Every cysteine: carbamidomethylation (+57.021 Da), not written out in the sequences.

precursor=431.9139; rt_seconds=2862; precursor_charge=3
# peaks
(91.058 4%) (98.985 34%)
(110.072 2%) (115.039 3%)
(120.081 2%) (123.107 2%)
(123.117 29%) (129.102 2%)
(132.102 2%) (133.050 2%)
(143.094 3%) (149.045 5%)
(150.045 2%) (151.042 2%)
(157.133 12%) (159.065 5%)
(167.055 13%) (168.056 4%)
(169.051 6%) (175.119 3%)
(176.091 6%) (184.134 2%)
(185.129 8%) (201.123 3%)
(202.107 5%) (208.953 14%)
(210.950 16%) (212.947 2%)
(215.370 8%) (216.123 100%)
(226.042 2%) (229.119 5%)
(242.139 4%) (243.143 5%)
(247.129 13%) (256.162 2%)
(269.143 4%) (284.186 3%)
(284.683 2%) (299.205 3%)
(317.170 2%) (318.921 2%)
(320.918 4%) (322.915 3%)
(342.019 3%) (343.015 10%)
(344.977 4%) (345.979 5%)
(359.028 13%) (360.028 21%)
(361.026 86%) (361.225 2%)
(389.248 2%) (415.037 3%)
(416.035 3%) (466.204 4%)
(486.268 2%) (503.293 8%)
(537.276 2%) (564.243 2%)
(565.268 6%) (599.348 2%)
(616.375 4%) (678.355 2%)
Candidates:
* VDHNVLLNTLR (90%)
Modifications: none | Formula: C56H96N18O17 | Precursor mass error: -0.2 ppm | Backbone bonds with an ion: 6 of 10 | Protein: Mediator of replication checkpoint protein 1 (MRC1, P25588) | Protein positions: 467-477 | Species: Saccharomyces cerevisiae | Precursor neutral mass: 1292.720 Da | Order not fixed by the main ion series: V1-N4, T9-L10
Fragment ions:
* 110.072 = Imm-H
* 175.119 = y1
* 243.143 = y4-18^2
* 389.248 = y3
* 466.204 = b4
* 486.268 = y4-17
* 503.293 = y4
* 537.276 = a5
* 565.268 = b5
* 599.348 = y5-17
* 616.375 = y5
* 678.355 = b6

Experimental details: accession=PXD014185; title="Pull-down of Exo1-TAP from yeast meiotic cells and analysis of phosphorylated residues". The sample was prepared from Saccharomyces cerevisiae. Enzymatic digestion was performed using trypsin. Measured on Q Exactive HF-X (HCD).